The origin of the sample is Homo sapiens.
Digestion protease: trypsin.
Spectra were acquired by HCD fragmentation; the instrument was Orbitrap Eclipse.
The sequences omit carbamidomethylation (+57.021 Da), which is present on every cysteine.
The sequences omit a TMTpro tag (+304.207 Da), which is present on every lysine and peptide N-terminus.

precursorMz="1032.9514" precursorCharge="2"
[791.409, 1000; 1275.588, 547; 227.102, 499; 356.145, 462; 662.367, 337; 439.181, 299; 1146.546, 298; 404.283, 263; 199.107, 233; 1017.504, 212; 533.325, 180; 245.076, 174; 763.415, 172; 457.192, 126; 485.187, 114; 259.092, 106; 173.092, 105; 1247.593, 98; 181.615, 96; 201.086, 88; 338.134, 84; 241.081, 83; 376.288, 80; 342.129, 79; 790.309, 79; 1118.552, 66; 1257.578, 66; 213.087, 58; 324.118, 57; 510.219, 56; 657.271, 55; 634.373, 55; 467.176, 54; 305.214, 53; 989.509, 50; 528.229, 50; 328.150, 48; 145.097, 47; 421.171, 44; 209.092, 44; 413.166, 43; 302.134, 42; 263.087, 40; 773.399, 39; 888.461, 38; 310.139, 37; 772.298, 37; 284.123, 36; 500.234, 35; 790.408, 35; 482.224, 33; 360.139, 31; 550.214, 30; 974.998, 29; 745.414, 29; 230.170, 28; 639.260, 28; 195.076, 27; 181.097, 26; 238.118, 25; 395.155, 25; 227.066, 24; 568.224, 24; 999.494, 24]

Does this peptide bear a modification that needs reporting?
No, none.

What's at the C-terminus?
D, aspartate.

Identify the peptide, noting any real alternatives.
1. VEEEPEEEPEETAED | confident

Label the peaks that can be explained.
b4 = 791.409, b8 = 1275.588, int(EP) = 227.102, int(EEP) = 356.145, b3 = 662.367, b7 = 1146.546, b1 = 404.283, int(EP-CO) = 199.107, b6 = 1017.504, b2 = 533.325, y2-H2O = 245.076, a4 = 763.415, int(PEET) = 457.192, int(EEEP) = 485.187, int(EE) = 259.092, int(TA) = 173.092, a8 = 1247.593, int(AE) = 201.086, int(EEP-H2O) = 338.134, int(EE-H2O) = 241.081, a1 = 376.288, int(EET-H2O) = 342.129, y7 = 790.309, a7 = 1118.552, b8-H2O = 1257.578, int(PEETAE) = 657.271, a3 = 634.373, whole tag = 305.214, a6 = 989.509, int(PEETA) = 528.229, int(TA-CO) = 145.097, int(EP-H2O) = 209.092, int(ETA) = 302.134, y2 = 263.087, b4-H2O = 773.399, b5 = 888.461, y7-H2O = 772.298, int(ETA-H2O) = 284.123, int(EET) = 360.139, b6-H2O = 999.494